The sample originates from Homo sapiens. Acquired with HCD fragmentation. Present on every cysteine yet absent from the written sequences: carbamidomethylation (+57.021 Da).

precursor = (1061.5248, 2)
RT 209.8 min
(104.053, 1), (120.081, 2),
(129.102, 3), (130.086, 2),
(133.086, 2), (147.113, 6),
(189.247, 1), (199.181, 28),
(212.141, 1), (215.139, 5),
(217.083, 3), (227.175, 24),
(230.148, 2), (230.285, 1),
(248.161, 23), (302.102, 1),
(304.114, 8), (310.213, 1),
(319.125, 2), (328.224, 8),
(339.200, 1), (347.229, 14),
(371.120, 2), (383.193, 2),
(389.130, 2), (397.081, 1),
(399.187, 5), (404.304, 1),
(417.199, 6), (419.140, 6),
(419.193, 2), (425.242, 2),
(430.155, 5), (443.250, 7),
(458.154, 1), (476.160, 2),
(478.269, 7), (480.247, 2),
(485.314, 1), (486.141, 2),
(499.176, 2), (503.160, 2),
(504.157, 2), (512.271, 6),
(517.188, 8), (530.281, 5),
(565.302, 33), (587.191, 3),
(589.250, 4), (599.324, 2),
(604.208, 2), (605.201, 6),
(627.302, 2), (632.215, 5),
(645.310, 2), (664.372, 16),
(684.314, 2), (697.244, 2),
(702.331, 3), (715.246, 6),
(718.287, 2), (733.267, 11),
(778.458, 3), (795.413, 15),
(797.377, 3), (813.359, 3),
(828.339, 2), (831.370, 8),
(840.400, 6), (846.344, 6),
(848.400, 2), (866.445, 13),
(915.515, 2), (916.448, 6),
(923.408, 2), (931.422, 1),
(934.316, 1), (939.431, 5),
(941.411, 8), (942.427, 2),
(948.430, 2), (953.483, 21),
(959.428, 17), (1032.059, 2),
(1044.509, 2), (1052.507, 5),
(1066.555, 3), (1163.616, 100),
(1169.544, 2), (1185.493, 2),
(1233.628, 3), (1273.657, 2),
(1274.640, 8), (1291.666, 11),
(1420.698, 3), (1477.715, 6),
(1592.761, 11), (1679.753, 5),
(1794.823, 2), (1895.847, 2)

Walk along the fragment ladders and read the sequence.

Since the precursor at m/z 1061.5248 has charge 2+, its neutral mass is 2121.035 Da.

y ladder as read from the C-terminus, with water plus a proton (19.018) as the base:
y1 147.113: +128.095 = K
y2 248.161: +101.048 = T
y3 347.229: +99.068 = V
y4 478.269: +131.040 = M
y5 565.302: +87.033 = S
y6 664.372: +99.070 = V
y7 795.413: +131.041 = M
y8 866.445: +71.032 = A
y9 953.483: +87.038 = S
y10 1066.555: +113.072 = L/I
y11 1163.616: +97.061 = P
y12 1291.666: +128.050 = Q
y13 1420.698: +129.032 = E
y14 1477.715: +57.017 = G
y15 1592.761: +115.046 = a mass that would fit D
y17 1794.823: +202.062 = tentatively A + M, or D + S, order unknown
Going from the last y ion to the whole peptide (MH+): 327.22 = an open gap

b-ion ladder, read starting at the N-terminus, from a single proton (1.007):
b2 227.175: +226.168 = a mass that would fit L/I + L/I
b3 328.224: +101.049 = T
b4 443.250: +115.026 = D
b5 530.281: +87.031 = S
b6 645.310: +115.029 = a mass that would fit D
b7 702.331: +57.021 = G
b8 831.370: +129.039 = E
b9 959.428: +128.058 = Q

Putting the steps together: {226.168}TDS{115.029}GEQPLSAMVSMVTK. This is not a full sequence. L = Leu or Ile.

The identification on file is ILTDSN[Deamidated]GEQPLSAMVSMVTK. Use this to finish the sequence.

IL accounts for the 226.168 gap (calc. 226.168).
N[Deamidated] accounts for the 115.029 gap (calc. 115.027).
Peptide mass: 2121.033 Da (calculated).

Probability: 0.99
Labelled peaks:
mz,ion
104.05,imm M
129.10,y1-H2O
130.09,y1-NH3
147.11,y1
199.18,a2
215.14,internal-LT
217.08,internal-TD
227.18,b2
230.15,y2-H2O
248.16,y2
304.11,internal-TDS
310.21,b3-H2O
328.22,b3
339.20,internal-QPL
347.23,y3
389.13,internal-SN[Deamidated]GE
417.20,internal-LTDS
419.14,internal-TDSN[Deamidated]
419.19,internal-SMVT
425.24,b4-H2O
430.16,internal-N[Deamidated]GEQ
443.25,b4
478.27,y4
512.27,b5-H2O
530.28,b5
565.30,y5
599.32,internal-PLSAMV
627.30,b6-H2O
645.31,b6
664.37,y6
684.31,b7-H2O
702.33,b7
795.41,y7
813.36,b8-H2O
831.37,b8
840.40,y16²⁺
866.45,y8
939.43,y18-H2O²⁺
941.41,b9-H2O
948.43,y18²⁺
953.48,y9
959.43,b9
1052.51,prec-H2O²⁺
1066.56,y10
1163.62,y11
1273.66,y12-H2O
1274.64,y12-NH3
1291.67,y12
1420.70,y13
1477.72,y14
1592.76,y15
1794.82,y17
1895.85,y18